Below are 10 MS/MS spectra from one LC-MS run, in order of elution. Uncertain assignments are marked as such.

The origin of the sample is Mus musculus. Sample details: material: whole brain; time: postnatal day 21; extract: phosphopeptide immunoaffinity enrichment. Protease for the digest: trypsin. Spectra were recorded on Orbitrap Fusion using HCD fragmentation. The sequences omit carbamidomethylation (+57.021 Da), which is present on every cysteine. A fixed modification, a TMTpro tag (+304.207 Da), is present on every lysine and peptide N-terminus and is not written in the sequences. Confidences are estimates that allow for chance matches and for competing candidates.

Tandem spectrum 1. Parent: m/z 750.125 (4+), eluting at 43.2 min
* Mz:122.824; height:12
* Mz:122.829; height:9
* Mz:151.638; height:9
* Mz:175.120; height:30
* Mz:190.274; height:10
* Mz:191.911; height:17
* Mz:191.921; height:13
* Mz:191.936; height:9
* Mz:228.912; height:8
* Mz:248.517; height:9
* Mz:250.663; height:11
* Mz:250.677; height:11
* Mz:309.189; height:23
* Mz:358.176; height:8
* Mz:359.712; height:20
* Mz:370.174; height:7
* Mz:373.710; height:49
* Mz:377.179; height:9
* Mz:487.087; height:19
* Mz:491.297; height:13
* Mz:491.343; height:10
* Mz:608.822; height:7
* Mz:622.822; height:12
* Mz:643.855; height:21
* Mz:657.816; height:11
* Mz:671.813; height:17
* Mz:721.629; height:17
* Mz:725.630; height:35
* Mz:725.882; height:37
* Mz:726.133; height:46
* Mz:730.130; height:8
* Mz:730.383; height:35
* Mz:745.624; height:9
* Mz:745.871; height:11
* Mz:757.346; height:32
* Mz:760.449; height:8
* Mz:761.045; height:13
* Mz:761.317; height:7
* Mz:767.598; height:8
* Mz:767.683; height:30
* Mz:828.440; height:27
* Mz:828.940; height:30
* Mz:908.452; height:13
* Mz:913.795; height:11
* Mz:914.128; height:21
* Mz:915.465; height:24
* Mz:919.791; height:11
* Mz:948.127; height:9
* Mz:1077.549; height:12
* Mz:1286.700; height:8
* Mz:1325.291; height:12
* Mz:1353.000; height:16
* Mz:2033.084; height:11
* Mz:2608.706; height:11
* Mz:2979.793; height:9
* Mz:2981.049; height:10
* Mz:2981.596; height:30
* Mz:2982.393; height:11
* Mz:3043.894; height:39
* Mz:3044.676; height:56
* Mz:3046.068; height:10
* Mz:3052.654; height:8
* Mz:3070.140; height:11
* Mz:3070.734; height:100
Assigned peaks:
  175.120 y1 +R
  377.179 y3 +SD
  757.346 y7
  1286.700 y9 +PK
  643.855 y9++
  828.440 y13++
  908.452 y14++ +C
  1077.549 y17++ +PQL
  358.176 b3++ +RSS[+79.9663]
  671.813 b8++
  370.174 y7-H2O++
  309.189 b3-H3PO4++
  373.710 b4-H3PO4++
  622.822 b8-H3PO4++
  725.630 p-H3PO4++++
  745.624 p-H2O++++
  745.871 p-NH3++++
  725.882 p-H3PO4++++ isotope
  726.133 p-H3PO4++++ 2nd isotope
  828.940 y13++ isotope
Interpretation: RSS[+79.9663]EPQLCPGNTPKPPGESDR - 0.65; RS[+79.9663]SEPQLCPGNTPKPPGESDR - 0.20
The peaks do not settle the modification site.

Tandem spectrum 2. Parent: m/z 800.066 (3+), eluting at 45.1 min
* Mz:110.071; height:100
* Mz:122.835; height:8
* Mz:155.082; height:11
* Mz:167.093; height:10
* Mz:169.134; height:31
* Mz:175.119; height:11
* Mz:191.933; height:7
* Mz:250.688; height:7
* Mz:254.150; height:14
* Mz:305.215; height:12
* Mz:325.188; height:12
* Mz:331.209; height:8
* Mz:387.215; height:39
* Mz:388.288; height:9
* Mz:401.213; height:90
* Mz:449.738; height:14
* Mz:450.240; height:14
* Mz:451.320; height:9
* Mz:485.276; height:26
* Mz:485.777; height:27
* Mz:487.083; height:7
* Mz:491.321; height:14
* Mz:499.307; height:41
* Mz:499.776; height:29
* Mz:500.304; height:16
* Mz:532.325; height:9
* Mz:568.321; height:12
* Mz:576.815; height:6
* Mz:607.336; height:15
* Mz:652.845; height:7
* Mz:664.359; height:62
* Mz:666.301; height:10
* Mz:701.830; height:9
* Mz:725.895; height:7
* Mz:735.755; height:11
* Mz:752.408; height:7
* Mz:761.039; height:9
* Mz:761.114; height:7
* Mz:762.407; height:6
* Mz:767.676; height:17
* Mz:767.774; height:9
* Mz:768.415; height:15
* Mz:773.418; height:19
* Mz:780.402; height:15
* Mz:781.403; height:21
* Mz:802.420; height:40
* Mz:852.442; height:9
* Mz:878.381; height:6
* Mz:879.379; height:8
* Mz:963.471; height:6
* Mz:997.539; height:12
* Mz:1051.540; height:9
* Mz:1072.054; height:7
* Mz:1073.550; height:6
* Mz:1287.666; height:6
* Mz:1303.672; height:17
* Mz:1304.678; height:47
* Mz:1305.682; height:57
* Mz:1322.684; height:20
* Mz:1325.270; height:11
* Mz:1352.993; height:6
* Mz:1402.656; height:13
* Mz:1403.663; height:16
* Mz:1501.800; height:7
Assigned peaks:
  175.119 y1 +R
  331.209 y3 +GV
  666.301 y6 +S[+79.9663]PA
  878.381 y8 +PD
  607.336 b4
  664.359 b5 +G
  401.213 b6++ +H
  449.738 b7++ +P
  997.539 b8 +V
  568.321 y6-H3PO4
  780.402 y8-H3PO4
  1303.672 y14-H3PO4
  254.150 int. VPG
  325.188 int. PGVA
  110.071 imm(H)
  305.215 intact tag
  450.240 b7++ isotope
Interpretation: GSGTGHPVPGVAQAPDS[+79.9663]PAGVR - 0.90
Elemental formula: C93[13C]7H162N29[15N]2O35P
Theoretical neutral mass: 2397.1763 Da
Matched intensity: 37%

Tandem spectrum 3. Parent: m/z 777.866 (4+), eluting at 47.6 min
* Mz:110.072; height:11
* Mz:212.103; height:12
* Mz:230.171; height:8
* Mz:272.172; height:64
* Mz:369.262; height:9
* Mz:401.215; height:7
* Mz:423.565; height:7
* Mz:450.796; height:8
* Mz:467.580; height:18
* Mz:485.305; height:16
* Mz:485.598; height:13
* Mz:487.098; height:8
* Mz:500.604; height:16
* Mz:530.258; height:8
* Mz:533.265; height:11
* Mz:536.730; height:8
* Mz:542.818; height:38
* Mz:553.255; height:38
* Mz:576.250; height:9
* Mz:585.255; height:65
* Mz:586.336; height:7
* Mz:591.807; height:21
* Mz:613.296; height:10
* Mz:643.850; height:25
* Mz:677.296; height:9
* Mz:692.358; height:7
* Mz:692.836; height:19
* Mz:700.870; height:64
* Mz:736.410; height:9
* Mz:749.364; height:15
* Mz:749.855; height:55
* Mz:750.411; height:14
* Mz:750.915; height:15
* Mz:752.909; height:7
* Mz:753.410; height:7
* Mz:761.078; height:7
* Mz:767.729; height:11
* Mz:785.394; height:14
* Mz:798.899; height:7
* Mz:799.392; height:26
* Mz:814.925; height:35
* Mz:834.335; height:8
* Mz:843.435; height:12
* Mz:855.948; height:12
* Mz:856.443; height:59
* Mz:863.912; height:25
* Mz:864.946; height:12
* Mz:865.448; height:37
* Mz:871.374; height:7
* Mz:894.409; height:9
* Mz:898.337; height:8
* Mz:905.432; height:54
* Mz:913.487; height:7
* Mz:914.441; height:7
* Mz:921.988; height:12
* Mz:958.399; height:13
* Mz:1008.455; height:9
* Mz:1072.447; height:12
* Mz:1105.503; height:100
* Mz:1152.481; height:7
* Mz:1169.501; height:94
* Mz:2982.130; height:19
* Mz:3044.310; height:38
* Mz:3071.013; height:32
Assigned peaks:
  272.172 y2 +PR
  401.215 y3 +E
  530.258 y4 +E
  677.296 y5 +M[+15.9949]
  871.374 y7 +GH
  958.399 y8 +S
  1072.447 y9 +N
  536.730 y9++
  1169.501 y10 +P
  585.255 y10++
  369.262 b1++ +K
  450.796 b2++ +Y
  749.364 b7++
  798.899 b8++ +V
  613.296 y5-CH4SO
  894.409 y8-CH4SO
  1008.455 y9-CH4SO
  1105.503 y10-CH4SO
  1152.481 y10-NH3
  553.255 y10-CH4SO++
  576.250 y10-H2O++
  485.305 b3-H3PO4++
  905.432 b10-NH3++
  110.072 imm(H)
Interpretation: KYS[+79.9663]NSDNVETIPNSGHM[+15.9949]EEPR - 0.90
Elemental formula: C115[13C]14H205N32[15N]4O48PS
Theoretical neutral mass: 3107.4516 Da
Matched intensity: 44%

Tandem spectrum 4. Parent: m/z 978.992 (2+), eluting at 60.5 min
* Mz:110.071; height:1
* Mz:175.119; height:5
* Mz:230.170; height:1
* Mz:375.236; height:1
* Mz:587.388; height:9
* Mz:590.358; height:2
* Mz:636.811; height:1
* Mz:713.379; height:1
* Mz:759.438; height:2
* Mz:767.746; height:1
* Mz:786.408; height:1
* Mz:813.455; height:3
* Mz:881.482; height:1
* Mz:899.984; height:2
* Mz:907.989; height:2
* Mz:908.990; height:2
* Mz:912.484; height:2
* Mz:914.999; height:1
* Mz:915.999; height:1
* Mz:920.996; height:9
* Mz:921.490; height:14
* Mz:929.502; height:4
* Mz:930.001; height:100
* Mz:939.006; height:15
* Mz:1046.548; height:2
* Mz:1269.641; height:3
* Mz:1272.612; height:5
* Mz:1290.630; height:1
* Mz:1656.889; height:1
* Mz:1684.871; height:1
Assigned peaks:
  175.119 y1 +R
  375.236 y3 +SL
  587.388 y5 +LV
  759.438 y7 +GD
  1046.548 y10 +TGE
  590.358 b2 +ER
  1269.641 y13-H3PO4
  713.379 y14-H3PO4++
  813.455 b5-H3PO4
  1272.612 b10-H3PO4
  636.811 b10-H3PO4++
  786.408 b13-H3PO4++
  1684.871 b14-H3PO4
  930.001 p-H3PO4++
Interpretation: ERPGS[+79.9663]TGEGDLVSLR - 0.98
Elemental formula: C72[13C]7H135N22[15N]2O31P
Theoretical neutral mass: 1955.9638 Da
Matched intensity: 70%

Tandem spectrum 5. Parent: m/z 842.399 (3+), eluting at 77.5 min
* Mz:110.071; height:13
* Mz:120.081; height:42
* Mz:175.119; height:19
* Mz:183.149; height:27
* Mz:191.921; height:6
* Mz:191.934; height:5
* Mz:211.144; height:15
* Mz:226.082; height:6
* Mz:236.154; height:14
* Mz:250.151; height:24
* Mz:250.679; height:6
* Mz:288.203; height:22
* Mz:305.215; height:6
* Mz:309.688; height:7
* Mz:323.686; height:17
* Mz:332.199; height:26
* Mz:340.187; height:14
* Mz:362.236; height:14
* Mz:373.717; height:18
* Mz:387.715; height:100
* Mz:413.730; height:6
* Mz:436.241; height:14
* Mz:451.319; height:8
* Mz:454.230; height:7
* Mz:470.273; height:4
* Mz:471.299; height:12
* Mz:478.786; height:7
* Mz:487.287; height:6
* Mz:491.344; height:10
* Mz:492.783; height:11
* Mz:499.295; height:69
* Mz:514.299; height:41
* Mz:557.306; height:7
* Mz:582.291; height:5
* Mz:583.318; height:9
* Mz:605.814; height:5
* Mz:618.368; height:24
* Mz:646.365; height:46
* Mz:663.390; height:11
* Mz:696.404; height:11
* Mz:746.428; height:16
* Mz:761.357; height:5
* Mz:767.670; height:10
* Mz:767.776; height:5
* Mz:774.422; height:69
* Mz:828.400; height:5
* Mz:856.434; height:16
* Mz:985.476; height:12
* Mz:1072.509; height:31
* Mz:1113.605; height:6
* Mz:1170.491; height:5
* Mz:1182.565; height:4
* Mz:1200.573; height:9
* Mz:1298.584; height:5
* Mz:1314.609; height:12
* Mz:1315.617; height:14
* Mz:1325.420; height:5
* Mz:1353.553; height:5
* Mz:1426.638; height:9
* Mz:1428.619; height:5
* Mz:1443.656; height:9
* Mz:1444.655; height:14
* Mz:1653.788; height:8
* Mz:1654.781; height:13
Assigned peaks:
  175.119 y1 +R
  288.203 y2 +L
  514.299 y4 +PE
  1170.491 y9
  362.236 b1 +G
  499.295 b2 +H
  250.151 b2++
  646.365 b3 +F
  323.686 b3++
  774.422 b4 +Q
  387.715 b4++
  436.241 b5++ +P
  492.783 b6++ +L
  1113.605 b7 +E
  557.306 b7++
  583.318 y5-H3PO4
  696.404 y6-H3PO4
  856.434 y7-H3PO4
  985.476 y8-H3PO4
  1072.509 y9-H3PO4
  1200.573 y10-H3PO4
  1314.609 y11-H3PO4
  1443.656 y12-H3PO4
  1653.788 y14-H3PO4
  605.814 b8-NH3++
  471.299 a2
  618.368 a3
  746.428 a4
  183.149 int. PL-CO
  211.144 int. PL
  340.187 int. PLE
  454.230 int. PLEN
  582.291 int. PLENQ
  110.071 imm(H)
  120.081 imm(F)
  305.215 intact tag
  1315.617 y11-H3PO4 isotope
  1444.655 y12-H3PO4 isotope
  1654.781 y14-H3PO4 isotope
Interpretation: GHFQPLENQSECLS[+79.9663]PELR - 0.99
Elemental formula: C99[13C]7H167N28[15N]2O37PS
Theoretical neutral mass: 2524.1742 Da
Matched intensity: 80%

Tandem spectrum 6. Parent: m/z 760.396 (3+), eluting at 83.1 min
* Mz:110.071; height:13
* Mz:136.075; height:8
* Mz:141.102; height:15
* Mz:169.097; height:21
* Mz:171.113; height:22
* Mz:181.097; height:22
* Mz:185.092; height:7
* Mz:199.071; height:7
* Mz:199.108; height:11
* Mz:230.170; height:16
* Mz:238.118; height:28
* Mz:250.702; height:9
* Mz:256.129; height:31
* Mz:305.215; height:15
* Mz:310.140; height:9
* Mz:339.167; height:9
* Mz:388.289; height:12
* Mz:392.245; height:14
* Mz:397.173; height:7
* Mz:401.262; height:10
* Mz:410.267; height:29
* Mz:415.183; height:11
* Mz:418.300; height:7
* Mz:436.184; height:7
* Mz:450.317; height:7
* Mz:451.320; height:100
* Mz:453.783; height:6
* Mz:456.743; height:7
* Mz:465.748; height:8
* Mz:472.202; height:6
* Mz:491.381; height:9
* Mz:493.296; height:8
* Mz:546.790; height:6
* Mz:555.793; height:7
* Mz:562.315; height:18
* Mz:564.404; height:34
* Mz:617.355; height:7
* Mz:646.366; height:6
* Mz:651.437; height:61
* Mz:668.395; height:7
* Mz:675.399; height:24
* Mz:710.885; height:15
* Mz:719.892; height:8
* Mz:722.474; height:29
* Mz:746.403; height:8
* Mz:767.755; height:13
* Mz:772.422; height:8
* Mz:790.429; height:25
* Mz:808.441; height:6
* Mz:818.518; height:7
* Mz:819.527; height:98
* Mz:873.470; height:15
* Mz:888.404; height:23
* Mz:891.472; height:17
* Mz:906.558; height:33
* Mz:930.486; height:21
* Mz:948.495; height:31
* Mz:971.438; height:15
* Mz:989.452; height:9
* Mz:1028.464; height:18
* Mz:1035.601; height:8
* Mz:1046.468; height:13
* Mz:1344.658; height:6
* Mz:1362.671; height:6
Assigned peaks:
  451.320 y1 +K
  564.404 y2 +L
  651.437 y3 +S
  722.474 y4 +A
  819.527 y5 +P
  410.267 y5++
  906.558 y6 +S
  453.783 y6++
  1035.601 y7 +E
  617.355 y9++ +PT
  392.245 b1 +S
  493.296 b2 +T
  888.404 b5 +S[+79.9663]ID
  989.452 b6 +T
  1046.468 b7 +G
  401.262 y5-H2O++
  562.315 b3-H3PO4
  675.399 b4-H3PO4
  790.429 b5-H3PO4
  891.472 b6-H3PO4
  971.438 b6-H2O
  948.495 b7-H3PO4
  1028.464 b7-H2O
  1362.671 b11-H3PO4
  141.102 int. PA-CO
  169.097 int. PA
  171.113 int. PT-CO
  181.097 int. PT-H2O
  185.092 int. SP
  199.108 int. PT
  238.118 int. TGP-H2O
  256.129 int. TGP
  415.183 int. PTES
  305.215 intact tag
Interpretation: STS[+79.9663]IDTGPTESPASLK - 0.98
Elemental formula: C82[13C]14H162N19[15N]4O37P
Theoretical neutral mass: 2278.1591 Da
Matched intensity: 75%

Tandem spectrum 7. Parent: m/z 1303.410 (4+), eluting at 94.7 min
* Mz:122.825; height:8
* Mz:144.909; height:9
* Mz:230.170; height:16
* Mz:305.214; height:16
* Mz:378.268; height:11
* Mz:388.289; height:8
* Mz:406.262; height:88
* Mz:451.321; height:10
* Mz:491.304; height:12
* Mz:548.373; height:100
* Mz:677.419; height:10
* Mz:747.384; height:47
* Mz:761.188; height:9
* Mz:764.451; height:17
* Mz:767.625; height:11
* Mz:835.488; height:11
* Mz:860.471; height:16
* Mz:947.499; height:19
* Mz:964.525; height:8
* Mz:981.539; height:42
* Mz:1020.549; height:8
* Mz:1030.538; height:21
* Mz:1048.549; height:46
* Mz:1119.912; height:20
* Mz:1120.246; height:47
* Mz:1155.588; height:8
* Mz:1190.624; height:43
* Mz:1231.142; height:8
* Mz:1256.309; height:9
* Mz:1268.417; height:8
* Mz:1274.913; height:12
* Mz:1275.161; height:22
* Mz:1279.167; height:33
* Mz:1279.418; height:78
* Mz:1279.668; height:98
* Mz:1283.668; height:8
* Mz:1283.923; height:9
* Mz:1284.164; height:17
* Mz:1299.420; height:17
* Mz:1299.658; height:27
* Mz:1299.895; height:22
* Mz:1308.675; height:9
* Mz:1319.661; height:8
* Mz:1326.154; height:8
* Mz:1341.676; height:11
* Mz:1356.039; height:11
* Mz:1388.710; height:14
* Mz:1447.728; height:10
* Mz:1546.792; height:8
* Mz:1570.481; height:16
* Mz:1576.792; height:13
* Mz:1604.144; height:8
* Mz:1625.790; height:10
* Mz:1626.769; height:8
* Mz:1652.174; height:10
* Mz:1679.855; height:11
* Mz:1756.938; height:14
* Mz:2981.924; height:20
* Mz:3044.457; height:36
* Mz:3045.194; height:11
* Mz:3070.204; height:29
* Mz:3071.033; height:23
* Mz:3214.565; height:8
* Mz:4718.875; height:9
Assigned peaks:
  451.321 y1 +K
  548.373 y2 +P
  677.419 y3 +E
  764.451 y4 +S
  835.488 y5 +A
  964.525 y6 +E
  1190.624 y8 +PE
  1319.661 y9 +E
  1447.728 y10 +Q
  1546.792 y11 +V
  1756.938 y13 +PI
  406.262 b1 +T
  747.384 b4 +PED
  860.471 b5 +I
  947.499 b6 +S
  1048.549 b7 +T
  981.539 b13++
  1030.538 b7-H2O
  378.268 a1
  1020.549 a7
  305.214 intact tag
Interpretation: TPEDISTPPEGTKPCLQTPVTSERGS[+79.9663]PIVQEPEEASEPK - 0.50; TPEDISTPPEGTKPCLQT[+79.9663]PVTSERGSPIVQEPEEASEPK - 0.30; TPEDISTPPEGTKPCLQTPVTS[+79.9663]ERGSPIVQEPEEASEPK - 0.10; TPEDISTPPEGTKPCLQTPVT[+79.9663]SERGSPIVQEPEEASEPK - 0.05
The peaks do not settle the modification site.

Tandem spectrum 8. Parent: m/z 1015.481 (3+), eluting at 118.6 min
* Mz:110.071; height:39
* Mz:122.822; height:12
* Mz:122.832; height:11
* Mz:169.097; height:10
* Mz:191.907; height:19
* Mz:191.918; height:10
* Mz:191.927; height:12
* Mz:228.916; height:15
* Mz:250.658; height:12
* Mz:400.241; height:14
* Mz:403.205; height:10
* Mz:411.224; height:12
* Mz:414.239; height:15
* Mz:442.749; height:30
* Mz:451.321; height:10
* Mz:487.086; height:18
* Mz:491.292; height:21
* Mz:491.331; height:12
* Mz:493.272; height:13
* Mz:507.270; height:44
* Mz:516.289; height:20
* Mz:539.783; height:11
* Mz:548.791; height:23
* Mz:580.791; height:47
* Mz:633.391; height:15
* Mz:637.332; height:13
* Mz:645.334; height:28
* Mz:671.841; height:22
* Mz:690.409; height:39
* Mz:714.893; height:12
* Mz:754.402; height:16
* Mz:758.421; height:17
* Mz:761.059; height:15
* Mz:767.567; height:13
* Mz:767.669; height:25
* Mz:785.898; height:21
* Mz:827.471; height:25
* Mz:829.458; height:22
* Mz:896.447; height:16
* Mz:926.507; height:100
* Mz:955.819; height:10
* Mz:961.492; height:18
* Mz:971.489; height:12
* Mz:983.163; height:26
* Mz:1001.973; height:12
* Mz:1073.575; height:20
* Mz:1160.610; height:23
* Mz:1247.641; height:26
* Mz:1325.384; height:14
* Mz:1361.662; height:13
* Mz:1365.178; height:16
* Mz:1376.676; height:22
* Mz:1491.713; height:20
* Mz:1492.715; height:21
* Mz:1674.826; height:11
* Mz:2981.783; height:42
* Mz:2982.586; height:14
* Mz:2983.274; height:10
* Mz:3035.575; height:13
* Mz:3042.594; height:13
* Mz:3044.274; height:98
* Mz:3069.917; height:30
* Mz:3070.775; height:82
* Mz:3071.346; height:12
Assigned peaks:
  403.205 y3 +NNR
  516.289 y4 +L
  645.334 y5 +E
  758.421 y6 +L
  829.458 y7 +A
  926.507 y8 +P
  1073.575 y9 +F
  1160.610 y10 +S
  1247.641 y11 +S
  1376.676 y12 +E
  1491.713 y13 +D
  633.391 b4
  690.409 b5 +G
  827.471 b6 +H
  414.239 b6++
  442.749 b7++ +G
  507.270 b8++ +E
  580.791 b9++ +M[+15.9949]
  637.332 b10++ +L
  671.841 b11-H3PO4++
  785.898 b13-H3PO4++
  169.097 int. PA
  411.224 int. PALE
  110.071 imm(H)
  1492.715 y13 isotope
Interpretation: SGALGHGEM[+15.9949]LS[+79.9663]LDESSFPALELNNR - 0.99
Elemental formula: C120[13C]7H204N33[15N]2O47PS
Theoretical neutral mass: 3043.4283 Da
Matched intensity: 47%

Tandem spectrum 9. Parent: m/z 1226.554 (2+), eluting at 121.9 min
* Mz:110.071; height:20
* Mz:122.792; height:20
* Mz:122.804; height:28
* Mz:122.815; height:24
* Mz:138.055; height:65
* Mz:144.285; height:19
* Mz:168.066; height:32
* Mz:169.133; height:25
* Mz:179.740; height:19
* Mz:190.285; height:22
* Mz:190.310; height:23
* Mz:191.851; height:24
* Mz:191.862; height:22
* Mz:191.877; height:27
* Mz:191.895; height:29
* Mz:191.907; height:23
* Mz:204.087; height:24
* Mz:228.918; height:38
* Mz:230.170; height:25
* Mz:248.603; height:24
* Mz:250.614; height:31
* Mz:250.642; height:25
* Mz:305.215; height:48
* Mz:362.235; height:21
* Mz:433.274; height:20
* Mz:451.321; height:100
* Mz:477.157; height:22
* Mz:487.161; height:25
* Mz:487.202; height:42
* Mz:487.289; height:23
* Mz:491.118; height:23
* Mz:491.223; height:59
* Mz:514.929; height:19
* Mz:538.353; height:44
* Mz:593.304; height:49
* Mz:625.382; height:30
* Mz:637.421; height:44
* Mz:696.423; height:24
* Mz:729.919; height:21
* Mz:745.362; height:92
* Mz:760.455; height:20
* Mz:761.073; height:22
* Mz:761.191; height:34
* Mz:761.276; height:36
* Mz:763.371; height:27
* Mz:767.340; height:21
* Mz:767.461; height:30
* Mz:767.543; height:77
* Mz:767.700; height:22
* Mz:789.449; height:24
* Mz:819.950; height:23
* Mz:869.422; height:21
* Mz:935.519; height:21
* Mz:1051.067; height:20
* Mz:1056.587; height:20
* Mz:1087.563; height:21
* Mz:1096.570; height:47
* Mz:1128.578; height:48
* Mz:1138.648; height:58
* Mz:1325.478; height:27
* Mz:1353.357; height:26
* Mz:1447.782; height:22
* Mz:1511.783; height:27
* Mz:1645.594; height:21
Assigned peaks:
  451.321 y1 +K
  637.421 y3 +SV
  1138.648 y7
  1511.783 y10 +PEM[+15.9949]
  362.235 b1 +G
  433.274 b2 +A
  593.304 b3 +C
  1447.782 y10-CH4SO
  305.215 intact tag
Interpretation: GACS[+79.9663]T[+79.9663]PEM[+15.9949]PQFESVK - 0.95
Elemental formula: C86[13C]14H162N20[15N]4O38P2S2
Theoretical neutral mass: 2451.0750 Da
Matched intensity: 19%

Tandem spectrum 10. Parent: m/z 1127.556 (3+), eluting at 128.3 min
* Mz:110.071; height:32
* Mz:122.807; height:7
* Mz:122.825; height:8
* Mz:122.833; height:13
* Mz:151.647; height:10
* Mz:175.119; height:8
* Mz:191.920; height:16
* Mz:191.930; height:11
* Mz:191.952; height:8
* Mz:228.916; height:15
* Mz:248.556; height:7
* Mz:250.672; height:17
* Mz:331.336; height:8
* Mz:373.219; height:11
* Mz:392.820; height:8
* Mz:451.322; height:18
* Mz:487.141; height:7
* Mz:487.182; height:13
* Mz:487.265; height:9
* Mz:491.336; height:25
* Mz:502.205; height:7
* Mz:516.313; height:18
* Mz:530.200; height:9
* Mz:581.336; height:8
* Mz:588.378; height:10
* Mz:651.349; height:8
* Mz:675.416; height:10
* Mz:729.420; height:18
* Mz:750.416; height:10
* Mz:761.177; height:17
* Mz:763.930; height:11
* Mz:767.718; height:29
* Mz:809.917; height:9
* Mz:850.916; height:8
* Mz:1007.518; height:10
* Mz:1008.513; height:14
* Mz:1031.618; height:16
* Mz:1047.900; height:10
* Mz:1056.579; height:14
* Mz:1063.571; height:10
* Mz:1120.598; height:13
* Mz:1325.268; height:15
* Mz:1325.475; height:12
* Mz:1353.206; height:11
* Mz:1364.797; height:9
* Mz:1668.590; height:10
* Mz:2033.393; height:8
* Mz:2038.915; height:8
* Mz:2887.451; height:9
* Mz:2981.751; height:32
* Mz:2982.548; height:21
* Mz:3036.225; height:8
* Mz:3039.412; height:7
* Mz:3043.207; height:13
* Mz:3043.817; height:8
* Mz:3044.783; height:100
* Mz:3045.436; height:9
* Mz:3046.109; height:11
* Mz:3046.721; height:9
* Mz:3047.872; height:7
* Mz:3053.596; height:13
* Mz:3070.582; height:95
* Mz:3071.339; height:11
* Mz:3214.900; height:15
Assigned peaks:
  175.119 y1 +R
  373.219 y3 +PT
  1031.618 y6 +PEK
  516.313 y6++
  729.420 y10++
  651.349 b3 +NMT
  750.416 b4 +V
  1007.518 b6 +EQ
  1120.598 b7 +L
  763.930 y11-H3PO4++
Interpretation: NMTVEQLLTGS[+79.9663]PTS[+79.9663]PTVEPEKPTR - 0.50; NMTVEQLLTGSPT[+79.9663]S[+79.9663]PTVEPEKPTR - 0.20; NMTVEQLLT[+79.9663]GSPTS[+79.9663]PTVEPEKPTR - 0.15
The peaks do not settle the modification site.